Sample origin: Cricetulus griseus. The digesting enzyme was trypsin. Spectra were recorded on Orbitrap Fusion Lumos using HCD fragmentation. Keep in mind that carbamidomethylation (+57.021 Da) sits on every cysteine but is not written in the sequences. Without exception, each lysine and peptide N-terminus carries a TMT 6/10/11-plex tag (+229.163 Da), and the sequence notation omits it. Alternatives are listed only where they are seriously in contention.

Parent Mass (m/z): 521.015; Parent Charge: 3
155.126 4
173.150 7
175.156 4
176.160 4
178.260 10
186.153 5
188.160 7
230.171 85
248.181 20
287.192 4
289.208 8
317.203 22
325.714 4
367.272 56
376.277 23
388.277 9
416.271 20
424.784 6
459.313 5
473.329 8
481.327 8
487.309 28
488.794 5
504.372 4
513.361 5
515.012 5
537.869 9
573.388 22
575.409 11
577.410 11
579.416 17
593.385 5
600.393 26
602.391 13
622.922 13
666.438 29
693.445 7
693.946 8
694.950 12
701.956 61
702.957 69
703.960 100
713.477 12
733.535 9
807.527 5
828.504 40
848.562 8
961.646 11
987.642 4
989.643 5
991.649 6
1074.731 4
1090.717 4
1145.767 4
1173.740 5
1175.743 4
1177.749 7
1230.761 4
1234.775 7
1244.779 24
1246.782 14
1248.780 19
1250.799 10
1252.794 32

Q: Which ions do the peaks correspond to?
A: 230.171 = intact tag | 367.272 = y2 2+ | 828.504 = b6 | 487.309 = b3 | 600.393 = b4 | 376.277 = y1 | 573.388 = y6 2+ | 317.203 = b1 | 416.271 = b2 | 622.922 = y7 2+ | 713.477 = b5 | 961.646 = y4 | 537.869 = y5 2+ | 733.535 = y2 | 388.277 = a2 | 848.562 = y3 | 289.208 = a1 | 481.327 = y4 2+ | 424.784 = y3 2+ | 593.385 = b7 2+ | 515.012 = p-H2O 3+ | 459.313 = a3 | 1145.767 = y6 | 1074.731 = y5

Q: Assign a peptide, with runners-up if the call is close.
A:
  SVALLDKK (confidence 99%)

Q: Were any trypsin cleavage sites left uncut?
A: Uncut after K7; total 1.

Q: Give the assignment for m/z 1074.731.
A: Ion: y5. m/z: 1074.731. Corresponds to the last 5 residues (LLDKK), charge 1+.